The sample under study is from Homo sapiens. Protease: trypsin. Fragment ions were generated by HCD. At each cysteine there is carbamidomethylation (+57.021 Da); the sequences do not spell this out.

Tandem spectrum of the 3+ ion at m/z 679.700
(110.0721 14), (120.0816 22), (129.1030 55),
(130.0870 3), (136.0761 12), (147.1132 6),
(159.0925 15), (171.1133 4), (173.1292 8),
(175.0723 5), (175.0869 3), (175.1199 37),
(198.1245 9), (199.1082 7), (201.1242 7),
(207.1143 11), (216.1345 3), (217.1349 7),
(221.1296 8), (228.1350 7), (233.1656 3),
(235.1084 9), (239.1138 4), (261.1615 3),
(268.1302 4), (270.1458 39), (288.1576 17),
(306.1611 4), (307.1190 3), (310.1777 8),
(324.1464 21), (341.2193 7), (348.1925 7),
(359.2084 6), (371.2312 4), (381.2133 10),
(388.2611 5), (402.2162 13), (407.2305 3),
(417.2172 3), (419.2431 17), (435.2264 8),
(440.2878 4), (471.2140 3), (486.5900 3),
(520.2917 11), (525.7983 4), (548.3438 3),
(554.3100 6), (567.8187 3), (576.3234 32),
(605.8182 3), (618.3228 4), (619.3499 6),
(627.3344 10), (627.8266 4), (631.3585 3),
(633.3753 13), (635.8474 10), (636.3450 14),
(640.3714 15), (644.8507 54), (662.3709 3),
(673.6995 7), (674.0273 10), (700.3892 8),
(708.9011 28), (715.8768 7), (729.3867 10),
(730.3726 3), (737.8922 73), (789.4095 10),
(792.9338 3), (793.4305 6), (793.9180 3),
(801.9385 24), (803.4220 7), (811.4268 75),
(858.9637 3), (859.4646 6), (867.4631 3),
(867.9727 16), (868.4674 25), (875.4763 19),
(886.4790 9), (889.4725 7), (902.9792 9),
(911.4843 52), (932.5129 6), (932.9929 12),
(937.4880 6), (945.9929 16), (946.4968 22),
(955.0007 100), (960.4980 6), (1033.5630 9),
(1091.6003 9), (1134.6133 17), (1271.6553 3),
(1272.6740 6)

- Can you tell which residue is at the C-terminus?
  R (arginine).

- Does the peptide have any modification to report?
  No, there is none to report.

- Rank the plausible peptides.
  KSSLFWHTFNRLTPFR (confidence 99%)

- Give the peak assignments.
  y1 = 175.12, y3 = 419.24, y4 = 520.29, y5 = 633.38, y8++ = 525.80, y9++ = 576.32, y10++ = 644.85, y11++ = 737.89, y12++ = 811.43, y13++ = 867.97, y14++ = 911.48, y15++ = 955.00, b2 = 216.13, y3-NH3 = 402.22, y8-NH3 = 1033.56, y9-NH3 = 1134.61, y10-H2O++ = 635.85, y10-NH3++ = 636.35, y13-H2O++ = 858.96, y14-NH3++ = 902.98, y15-H2O++ = 945.99, y15-NH3++ = 946.50, b2-H2O = 198.12, b2-NH3 = 199.11, prec-H2O+++ = 673.70, prec-NH3+++ = 674.03, int. SL-CO = 173.13, int. SS = 175.07, int. SL = 201.12, int. LF-CO = 233.17, int. HT = 239.11, int. LF = 261.16, int. SSL-H2O = 270.15, int. SSL = 288.16, int. WH = 324.15, int. SLF = 348.19, int. SSLF = 435.23, int. FWH = 471.21, H immonium = 110.07, F immonium = 120.08, W immonium = 159.09, y13-H2O++ isotope = 859.46, y13++ isotope = 868.47

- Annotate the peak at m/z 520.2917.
  Peak m/z 520.2917 -> y4: the last 4 residues (TPFR), charge 1+.

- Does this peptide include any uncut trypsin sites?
  Number missed: 2, directly after K1 and R11.

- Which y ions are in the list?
  y1, y3, y4, y5, y8, y9, y10, y11, y12, y13, y14 and y15.

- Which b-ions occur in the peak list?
  b2.